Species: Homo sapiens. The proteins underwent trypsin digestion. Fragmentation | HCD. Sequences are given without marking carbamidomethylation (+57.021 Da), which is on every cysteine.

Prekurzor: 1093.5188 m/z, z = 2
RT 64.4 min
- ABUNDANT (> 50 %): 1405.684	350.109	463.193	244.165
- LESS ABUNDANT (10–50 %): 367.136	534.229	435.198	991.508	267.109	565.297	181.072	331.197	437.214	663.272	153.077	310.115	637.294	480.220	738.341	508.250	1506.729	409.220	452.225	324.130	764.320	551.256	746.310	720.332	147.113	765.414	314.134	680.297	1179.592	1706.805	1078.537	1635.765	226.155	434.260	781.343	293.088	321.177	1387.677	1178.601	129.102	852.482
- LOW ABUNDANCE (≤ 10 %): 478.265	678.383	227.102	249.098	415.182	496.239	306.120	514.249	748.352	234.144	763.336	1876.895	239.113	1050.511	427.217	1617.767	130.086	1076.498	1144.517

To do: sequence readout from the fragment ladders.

The precursor's neutral mass is 2185.023 Da, given m/z 1093.5188 and charge 2+.

y series read C-terminus first; origin at water plus a proton (19.018):
y1 147.113: +128.095 = K
y2 244.165: +97.052 = P
y3 331.197: +87.032 = S
y4 478.265: +147.068 = F
y5 565.297: +87.032 = S
y6 678.383: +113.086 = L/I
y7 765.414: +87.031 = S
y9 991.508: +226.094 = tentatively E + P, order unknown
y10 1078.537: +87.029 = S
y11 1179.592: +101.055 = T
y13 1405.684: +226.092 = tentatively E + P, order unknown
y14 1506.729: +101.045 = T
y15 1635.765: +129.036 = E
y16 1706.805: +71.040 = A
Gap between the last y ion and the whole peptide (MH+): 479.23 = a gap, left open

In the b series, reading runs from the N-terminus and begins at a proton (1.007):
b1 181.072: +180.065 = H with the terminal +43.01
b2 310.115: +129.043 = E
b3 367.136: +57.021 = G
b4 480.220: +113.084 = L/I
b5 551.256: +71.036 = A
b6 680.297: +129.041 = E
b7 781.343: +101.046 = T

From these steps alone: [Carbamyl]-HEGLAET[226.092]TS[226.094]SLSFSPK. L is written for L/I.

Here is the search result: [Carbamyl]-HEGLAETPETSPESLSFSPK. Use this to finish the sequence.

226.092 = PE (calculated 226.095)
226.094 = PE (calculated 226.095)
Total: 2185.018 Da calculated, 2185.023 Da from the precursor.

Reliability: very strong
Fragment assignments: 129.102 = y1-H2O, 130.086 = y1-NH3, 147.113 = y1, 153.077 = a1, 181.072 = b1, 226.155 = y2-H2O, 227.102 = internal PE, 244.165 = y2, 310.115 = b2, 314.134 = internal SPE, 331.197 = y3, 367.136 = b3, 415.182 = internal PETS, 427.217 = internal PESL, 452.225 = a4, 478.265 = y4, 480.220 = b4, 514.249 = internal PESLS, 551.256 = b5, 565.297 = y5, 678.383 = y6, 680.297 = b6, 763.336 = b7-H2O, 765.414 = y7, 781.343 = b7, 991.508 = y9, 1078.537 = y10, 1179.592 = y11, 1387.677 = y13-H2O, 1405.684 = y13, 1506.729 = y14, 1617.767 = y15-H2O, 1635.765 = y15, 1706.805 = y16